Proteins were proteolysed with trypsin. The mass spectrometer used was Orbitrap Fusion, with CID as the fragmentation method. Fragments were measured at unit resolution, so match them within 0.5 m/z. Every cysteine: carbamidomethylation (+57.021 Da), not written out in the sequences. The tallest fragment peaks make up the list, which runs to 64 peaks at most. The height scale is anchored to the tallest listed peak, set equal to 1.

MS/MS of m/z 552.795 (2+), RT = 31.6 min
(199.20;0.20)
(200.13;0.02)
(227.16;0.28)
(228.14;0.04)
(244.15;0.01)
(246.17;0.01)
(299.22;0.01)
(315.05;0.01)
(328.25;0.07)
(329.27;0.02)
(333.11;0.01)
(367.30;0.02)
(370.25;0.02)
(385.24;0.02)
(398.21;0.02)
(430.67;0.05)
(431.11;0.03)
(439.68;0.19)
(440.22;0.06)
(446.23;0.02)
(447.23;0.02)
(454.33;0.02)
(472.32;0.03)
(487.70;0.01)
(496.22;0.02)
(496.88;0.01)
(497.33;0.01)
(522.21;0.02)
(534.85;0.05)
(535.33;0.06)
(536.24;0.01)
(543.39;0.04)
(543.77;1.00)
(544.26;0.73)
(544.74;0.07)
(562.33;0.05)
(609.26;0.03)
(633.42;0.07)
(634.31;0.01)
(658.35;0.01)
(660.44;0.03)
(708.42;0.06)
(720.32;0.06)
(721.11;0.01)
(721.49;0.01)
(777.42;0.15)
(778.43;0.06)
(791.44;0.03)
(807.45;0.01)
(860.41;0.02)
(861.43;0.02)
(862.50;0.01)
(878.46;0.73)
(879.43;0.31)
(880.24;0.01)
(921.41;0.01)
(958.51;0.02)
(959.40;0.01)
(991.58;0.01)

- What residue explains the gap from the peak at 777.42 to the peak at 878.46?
  The spacing comes out at 101.04. That corresponds to threonine (T), residue mass 101.05.

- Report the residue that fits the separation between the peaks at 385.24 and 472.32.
  The peaks are 87.08 apart, matching serine (S) with residue mass 87.03.

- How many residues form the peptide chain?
  Residues: 11.

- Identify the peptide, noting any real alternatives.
  LLTGSADNSVK, 99%

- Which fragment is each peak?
  a2 at 199.20 | b2 at 227.16 | y2 at 246.17 | b3 at 328.25 | b4 at 385.24 | y9(2+) at 439.68 | y4 at 447.23 | b5-H2O at 454.33 | b5 at 472.32 | b6 at 543.39 | prec-H2O(2+) at 543.77 | y5 at 562.33 | y6 at 633.42 | y6 isotope at 634.31 | b7 at 658.35 | y7 at 720.32 | y8 at 777.42 | y8 isotope at 778.43 | y9-H2O at 860.41 | y9 at 878.46 | y9 isotope at 879.43 | b10 at 958.51 | b10 isotope at 959.40